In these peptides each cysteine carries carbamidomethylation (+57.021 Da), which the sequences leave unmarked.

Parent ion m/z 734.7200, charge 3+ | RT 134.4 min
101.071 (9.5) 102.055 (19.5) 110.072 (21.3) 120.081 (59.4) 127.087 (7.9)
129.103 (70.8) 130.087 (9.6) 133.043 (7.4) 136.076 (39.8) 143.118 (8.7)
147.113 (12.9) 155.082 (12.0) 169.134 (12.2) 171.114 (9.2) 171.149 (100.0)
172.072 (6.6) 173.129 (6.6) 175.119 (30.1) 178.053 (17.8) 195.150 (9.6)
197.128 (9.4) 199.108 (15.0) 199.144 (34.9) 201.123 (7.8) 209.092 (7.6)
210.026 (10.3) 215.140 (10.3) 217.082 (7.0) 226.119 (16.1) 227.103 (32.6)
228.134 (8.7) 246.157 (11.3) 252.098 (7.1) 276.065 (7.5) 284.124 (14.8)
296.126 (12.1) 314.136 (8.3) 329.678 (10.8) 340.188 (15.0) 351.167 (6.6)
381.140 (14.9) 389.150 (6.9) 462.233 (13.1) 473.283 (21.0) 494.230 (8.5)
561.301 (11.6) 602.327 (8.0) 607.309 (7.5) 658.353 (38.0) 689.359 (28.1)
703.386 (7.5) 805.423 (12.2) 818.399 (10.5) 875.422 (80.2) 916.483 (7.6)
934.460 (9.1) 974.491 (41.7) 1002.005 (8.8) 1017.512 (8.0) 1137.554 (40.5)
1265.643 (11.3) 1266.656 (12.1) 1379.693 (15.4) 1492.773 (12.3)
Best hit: VVN[Deamidated]GPEILNKYVGESEANIR - fairly confident, 90%; alternatively VVNGPEILNKYVGESEANIR with an M+1 precursor - doubtful, 5%
Deamidation and a 13C precursor both add about 1 Da.
PTMs: deamidation on N3 | Elemental formula: C96H156N26O33 | Precursor error: +2.4 ppm | Explained intensity: 55% | Bond coverage: 13 of 19 | From protein: Vesicle-fusing ATPase (NSF, P46459) | Position in protein: 284-303
Interpreted peaks (top candidate): 102.055 is immonium E | 127.087 is int. GP-CO | 136.076 is immonium Y | 155.082 is int. GP | 171.149 is a2 | 175.119 is y1 | 199.108 is int. PE-CO | 199.144 is b2 | 209.092 is int. PE-H2O | 217.082 is int. ES | 227.103 is int. PE | 228.134 is int. LN | 284.124 is int. GPE | 340.188 is int. PEI | 473.283 is y4 | 602.327 is y5 | 689.359 is y6 | 818.399 is y7 | 875.422 is y8 | 916.483 is y16^2+ | 974.491 is y9 | 1137.554 is y10 | 1265.643 is y11 | 1266.656 is y11 iso1 | 1379.693 is y12 | 1492.773 is y13
Likely also present: CDLKENLLKDNCAPESIEFPVSEAR (4+, m/z 734.36): 246.157 is y2 | 276.065 is b2 | 389.150 is b3 | 462.233 is y4 | 561.301 is y5 | 658.353 is y6 | 805.423 is y7 | 934.460 is y8

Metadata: This one is from Homo sapiens. Cytoplasmic protein fraction of PBMCs, tryptic digestion, shotgun LC-MS/MS on a Q Exactive. Sample conditions: material: peripheral blood mononuclear cells; treatment: inflammatory stimulation; extract: cytoplasmic protein fraction; method: Q Exactive, shotgun LC-MS/MS. Peptides were produced with trypsin as the protease. The fragmentation method was HCD.